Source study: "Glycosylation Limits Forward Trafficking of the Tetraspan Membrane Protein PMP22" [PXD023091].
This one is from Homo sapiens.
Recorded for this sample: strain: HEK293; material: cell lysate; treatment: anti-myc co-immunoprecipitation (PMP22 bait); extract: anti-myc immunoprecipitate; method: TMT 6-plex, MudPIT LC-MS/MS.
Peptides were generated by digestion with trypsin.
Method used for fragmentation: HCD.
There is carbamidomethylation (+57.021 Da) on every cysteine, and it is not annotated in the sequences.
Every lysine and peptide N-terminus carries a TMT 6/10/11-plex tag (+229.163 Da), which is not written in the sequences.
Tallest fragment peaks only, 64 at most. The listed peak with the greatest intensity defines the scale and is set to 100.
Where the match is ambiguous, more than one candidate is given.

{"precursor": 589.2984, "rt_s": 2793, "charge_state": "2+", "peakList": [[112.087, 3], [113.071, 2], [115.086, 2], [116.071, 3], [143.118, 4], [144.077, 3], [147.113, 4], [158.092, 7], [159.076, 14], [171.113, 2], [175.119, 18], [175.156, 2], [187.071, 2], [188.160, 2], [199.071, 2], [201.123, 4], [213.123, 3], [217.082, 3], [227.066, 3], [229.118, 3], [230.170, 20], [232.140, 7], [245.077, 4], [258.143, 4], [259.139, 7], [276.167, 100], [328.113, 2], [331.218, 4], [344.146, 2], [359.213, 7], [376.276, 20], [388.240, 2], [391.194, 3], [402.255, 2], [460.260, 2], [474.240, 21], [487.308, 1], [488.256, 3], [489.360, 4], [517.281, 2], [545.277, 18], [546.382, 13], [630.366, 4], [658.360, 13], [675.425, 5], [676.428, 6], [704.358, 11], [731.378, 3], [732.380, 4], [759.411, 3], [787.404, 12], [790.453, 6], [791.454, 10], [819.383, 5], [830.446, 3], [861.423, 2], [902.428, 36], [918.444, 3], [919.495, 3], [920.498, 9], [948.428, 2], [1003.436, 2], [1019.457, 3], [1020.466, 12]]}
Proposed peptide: EDALEN[Deamidated]TR
Estimated confidence: favoured
Alternatives: EDALN[Deamidated]ETR [outside chance]
The order of two neighbouring residues is in doubt.
Assignments under the best match: 276.17 y2; 902.43 b6; 474.24 b2; 230.17 tag ion; 175.12 y1; 545.28 b3; 159.08 int(DA-CO); 658.36 b4; 787.40 b5; 704.36 y6; 259.14 y2-NH3; 359.21 b1; 158.09 y1-NH3; 819.38 y7; 630.37 a4; 245.08 int(EN[Deamidated]); 331.22 a1; 227.07 int(EN[Deamidated]-H2O); 112.09 imm(R-NH3); 217.08 int(N[Deamidated]T); 391.19 y3; 759.41 a5; 187.07 int(DA); 517.28 a3; 199.07 int(N[Deamidated]T-H2O)